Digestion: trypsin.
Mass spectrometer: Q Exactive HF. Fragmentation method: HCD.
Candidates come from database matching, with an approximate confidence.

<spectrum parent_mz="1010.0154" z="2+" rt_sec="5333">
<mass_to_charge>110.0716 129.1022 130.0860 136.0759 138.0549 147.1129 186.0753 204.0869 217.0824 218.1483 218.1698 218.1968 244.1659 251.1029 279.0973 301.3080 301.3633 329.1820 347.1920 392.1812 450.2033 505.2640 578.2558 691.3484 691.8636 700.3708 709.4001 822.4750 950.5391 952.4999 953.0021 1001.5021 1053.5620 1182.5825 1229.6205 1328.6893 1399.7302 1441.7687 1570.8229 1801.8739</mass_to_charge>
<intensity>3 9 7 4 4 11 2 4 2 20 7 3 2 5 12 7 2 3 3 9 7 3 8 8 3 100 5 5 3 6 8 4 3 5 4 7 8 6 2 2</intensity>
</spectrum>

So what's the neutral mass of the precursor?
2018.016 Da, which is the difference m/z − 1.00728 multiplied by 2.

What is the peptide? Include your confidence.
DYIIDPRENIVIQCEAK, probability 0.99

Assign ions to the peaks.
700.3708  y12 2+
218.1483  y2
279.0973  b2
147.1129  y1
129.1022  y1-H2O
392.1812  b3
953.0021  y16 2+ isotope
1399.7302  y12
578.2558  y5
691.3484  y6
1328.6893  b11
450.2033  y4
130.0860  y1-NH3
952.4999  y16 2+
1441.7687  b12
709.4001  PRENIV internal
251.1029  a2
136.0759  immonium Y
1001.5021  prec-NH3 2+
1229.6205  b10
329.1820  y3-H2O
691.8636  y12-NH3 2+
505.2640  b4
347.1920  y3
1801.8739  b15

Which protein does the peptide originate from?
Neuronal cell adhesion molecule (Nrcam, Q810U4), residues 49 to 65.

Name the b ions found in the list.
b2, b3, b4, b10, b11, b12 and b15.